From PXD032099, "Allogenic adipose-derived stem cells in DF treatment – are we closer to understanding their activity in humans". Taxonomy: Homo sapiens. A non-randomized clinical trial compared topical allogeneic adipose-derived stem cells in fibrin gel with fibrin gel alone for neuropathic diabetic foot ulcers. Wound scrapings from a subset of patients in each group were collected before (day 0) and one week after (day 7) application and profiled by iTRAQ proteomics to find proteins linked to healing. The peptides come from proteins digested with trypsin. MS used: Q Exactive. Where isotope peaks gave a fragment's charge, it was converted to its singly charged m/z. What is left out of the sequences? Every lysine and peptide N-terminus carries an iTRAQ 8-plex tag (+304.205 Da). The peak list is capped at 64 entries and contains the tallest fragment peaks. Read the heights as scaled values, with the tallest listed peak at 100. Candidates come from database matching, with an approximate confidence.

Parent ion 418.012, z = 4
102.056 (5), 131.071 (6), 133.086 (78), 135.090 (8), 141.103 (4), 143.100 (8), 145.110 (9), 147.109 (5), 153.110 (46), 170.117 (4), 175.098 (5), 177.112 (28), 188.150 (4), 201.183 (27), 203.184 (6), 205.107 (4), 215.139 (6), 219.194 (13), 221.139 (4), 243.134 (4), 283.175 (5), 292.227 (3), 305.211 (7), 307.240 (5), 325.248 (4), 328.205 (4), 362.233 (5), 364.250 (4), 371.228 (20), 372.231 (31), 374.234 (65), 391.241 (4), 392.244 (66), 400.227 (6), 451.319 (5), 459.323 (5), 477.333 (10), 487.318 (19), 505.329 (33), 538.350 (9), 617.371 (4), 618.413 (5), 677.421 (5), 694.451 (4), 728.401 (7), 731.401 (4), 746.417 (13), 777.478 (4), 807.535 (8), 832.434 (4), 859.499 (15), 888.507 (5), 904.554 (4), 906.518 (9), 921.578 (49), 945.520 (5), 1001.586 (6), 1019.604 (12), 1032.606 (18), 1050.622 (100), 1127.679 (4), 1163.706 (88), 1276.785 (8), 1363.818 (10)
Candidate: SILENLRSK as its M+1 isotope (very strong, 99%)
Molecular formula: C59[13C]14H130N20[15N]2O21
Explained intensity: 47%
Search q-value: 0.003
From protein: Fibrinogen beta chain (FGB, P02675)
Protein positions: 200-208
Observed mass: 1668.019 Da (M+1 peak)
Fragment matches:
* 451.32 = y1
* 538.35 = y2
* 694.45 = y3
* 807.54 = y4
* 921.58 = y5
* 1050.62 = y6
* 1163.71 = y7
* 1276.79 = y8
* 392.24 = b1
* 505.33 = b2
* 618.41 = b3
* 677.42 = y3-NH3
* 904.55 = y5-NH3
* 1032.61 = y6-H2O
* 487.32 = b2-H2O
* 364.25 = a1
* 477.33 = a2
* 215.14 = int LE-CO
* 243.13 = int LE
* 102.06 = immonium E
* 305.21 = tag ion